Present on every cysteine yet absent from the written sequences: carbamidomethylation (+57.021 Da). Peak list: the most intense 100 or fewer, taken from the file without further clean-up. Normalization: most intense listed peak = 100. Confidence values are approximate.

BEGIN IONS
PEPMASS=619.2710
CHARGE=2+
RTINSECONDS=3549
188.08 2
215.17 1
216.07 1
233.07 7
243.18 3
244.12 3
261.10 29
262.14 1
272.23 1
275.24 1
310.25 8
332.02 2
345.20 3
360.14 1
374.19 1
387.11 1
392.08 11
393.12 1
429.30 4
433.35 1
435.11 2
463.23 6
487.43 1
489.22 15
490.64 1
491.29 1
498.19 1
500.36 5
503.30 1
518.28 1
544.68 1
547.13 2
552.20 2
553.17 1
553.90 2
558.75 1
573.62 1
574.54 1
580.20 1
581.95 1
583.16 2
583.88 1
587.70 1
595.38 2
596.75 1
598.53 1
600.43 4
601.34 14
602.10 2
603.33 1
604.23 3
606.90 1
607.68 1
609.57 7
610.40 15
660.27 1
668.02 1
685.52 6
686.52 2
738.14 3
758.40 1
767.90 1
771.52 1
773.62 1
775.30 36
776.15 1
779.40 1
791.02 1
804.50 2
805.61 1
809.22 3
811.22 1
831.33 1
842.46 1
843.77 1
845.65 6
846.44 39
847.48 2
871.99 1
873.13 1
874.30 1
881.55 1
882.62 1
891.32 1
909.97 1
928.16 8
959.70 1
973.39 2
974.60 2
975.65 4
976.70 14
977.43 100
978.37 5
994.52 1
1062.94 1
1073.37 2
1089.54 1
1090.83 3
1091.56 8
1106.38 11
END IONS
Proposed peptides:
- MEMACDALYK[+6.0201], 0.99
Modified residues: a heavy SILAC label on K10; Formula: C45[13C]6H82N12O17S3; Precursor error: -0.8 ppm; Share of listed intensity explained: 65%; Bonds covered: 6 of 9; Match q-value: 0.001; From protein: Pyruvate dehydrogenase E1 component subunit alpha, mitochondrial (PDA1, P16387); Location: 94-103; Precursor neutral mass: 1236.527 Da; Order not shown by the fragments: C5-D6, L8-K10
Explained peaks: 429.30 (y3); 500.36 (y4); 775.30 (y6); 846.44 (y7); 977.43 (y8); 489.22 (y8^2+); 1106.38 (y9); 261.10 (b2); 392.08 (b3); 463.23 (b4); 738.14 (b6); 809.22 (b7); 243.18 (b2-18); 233.07 (a2); 435.11 (a4); 610.40 (prec-18^2+); 393.12 (b3 isotope); 776.15 (y6 isotope); 847.48 (y7 isotope); 978.37 (y8 isotope)

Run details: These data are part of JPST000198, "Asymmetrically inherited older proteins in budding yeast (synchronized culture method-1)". Sample organism: Saccharomyces cerevisiae. Conditions of this sample: material: daughter cells; treatment: alpha-factor synchronization; time: one cell cycle after G1 release; fraction: fraction 3. Digestion protease: trypsin. Recorded on LTQ Orbitrap. Low-resolution MS/MS; allow 0.5 m/z on fragment masses.